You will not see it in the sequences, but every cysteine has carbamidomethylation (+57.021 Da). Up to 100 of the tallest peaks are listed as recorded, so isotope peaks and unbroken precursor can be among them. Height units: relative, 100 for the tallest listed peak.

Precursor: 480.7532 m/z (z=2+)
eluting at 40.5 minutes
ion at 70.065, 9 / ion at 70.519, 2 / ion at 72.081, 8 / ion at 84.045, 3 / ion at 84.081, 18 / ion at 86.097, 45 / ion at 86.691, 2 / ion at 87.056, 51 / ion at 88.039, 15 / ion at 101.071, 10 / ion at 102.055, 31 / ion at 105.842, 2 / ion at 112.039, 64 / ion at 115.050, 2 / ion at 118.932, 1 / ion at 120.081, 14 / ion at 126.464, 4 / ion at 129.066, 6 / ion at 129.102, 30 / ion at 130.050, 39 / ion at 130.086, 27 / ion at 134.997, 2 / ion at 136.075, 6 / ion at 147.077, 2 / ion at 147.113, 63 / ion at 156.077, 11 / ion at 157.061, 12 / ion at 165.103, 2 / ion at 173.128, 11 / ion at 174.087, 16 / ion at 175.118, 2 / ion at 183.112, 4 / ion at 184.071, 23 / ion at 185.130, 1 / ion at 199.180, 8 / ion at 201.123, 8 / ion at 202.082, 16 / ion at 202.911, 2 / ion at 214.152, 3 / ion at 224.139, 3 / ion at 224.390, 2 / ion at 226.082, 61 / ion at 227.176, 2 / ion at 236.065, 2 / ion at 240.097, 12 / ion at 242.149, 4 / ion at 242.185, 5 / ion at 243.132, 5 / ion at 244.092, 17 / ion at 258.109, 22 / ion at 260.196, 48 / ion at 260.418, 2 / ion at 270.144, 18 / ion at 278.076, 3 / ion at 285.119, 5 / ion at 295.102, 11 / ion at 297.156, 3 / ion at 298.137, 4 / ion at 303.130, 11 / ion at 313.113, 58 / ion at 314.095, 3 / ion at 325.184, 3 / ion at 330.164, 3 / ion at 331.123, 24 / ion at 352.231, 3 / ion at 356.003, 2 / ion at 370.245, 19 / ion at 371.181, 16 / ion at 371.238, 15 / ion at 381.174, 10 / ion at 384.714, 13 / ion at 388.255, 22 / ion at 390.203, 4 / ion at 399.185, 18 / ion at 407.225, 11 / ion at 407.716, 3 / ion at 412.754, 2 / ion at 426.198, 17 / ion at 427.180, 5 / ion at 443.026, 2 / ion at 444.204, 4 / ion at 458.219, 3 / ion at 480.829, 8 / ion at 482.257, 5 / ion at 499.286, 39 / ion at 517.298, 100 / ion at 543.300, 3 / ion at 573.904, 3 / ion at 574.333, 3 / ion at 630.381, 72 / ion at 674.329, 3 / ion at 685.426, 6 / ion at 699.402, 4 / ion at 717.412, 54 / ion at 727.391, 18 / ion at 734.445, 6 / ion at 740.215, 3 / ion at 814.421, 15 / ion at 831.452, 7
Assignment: (ac)-SNSLEQLK (0.99)
Explained intensity: 73%
Bond coverage: 7 of 7
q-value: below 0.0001
Protein's organism: Sordaria macrospora
Order not shown by the fragments: none
Annotated peaks: E-18 immonium at 84.045, K-17 immonium at 84.081, L/I immonium at 86.097, N immonium at 87.056, Q immonium at 101.071, a1 at 102.055, y1-18 at 129.102, b1 at 130.050, y1-17 at 130.086, y1 at 147.113, SL-28 internal at 173.128, NS-28 internal at 174.087, SL-18 internal at 183.112, NS-18 internal at 184.071, SL internal at 201.123, NS internal at 202.082, QL-28 internal at 214.152, b2-18 at 226.082, EQ-18 internal at 240.097, QL internal at 242.149, y2-18 at 242.185, LE internal at 243.132, b2 at 244.092, EQ internal at 258.109, y2 at 260.196, a3 at 303.130, b3-18 at 313.113, b3-17 at 314.095, SLE internal at 330.164, b3 at 331.123, y3-18 at 370.245, y3 at 388.255, y7-18^2 at 407.225, y7-17^2 at 407.716, b4-18 at 426.198, b4-17 at 427.180, b4 at 444.204, y4-18 at 499.286, y4 at 517.298, y5 at 630.381, y6-18 at 699.402, y6 at 717.412, y7-17 at 814.421, y7 at 831.452

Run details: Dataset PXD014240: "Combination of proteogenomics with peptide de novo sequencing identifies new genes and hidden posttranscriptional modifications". Sampled organism(s): Sordaria macrospora. Sample details: strain: R19027 (wild type); genotype: wild type; genome: PRJNA391581; material: mycelium; time: 7 days; medium: BMM liquid medium; method: trypsin digestion, pH 8. Digestion: trypsin.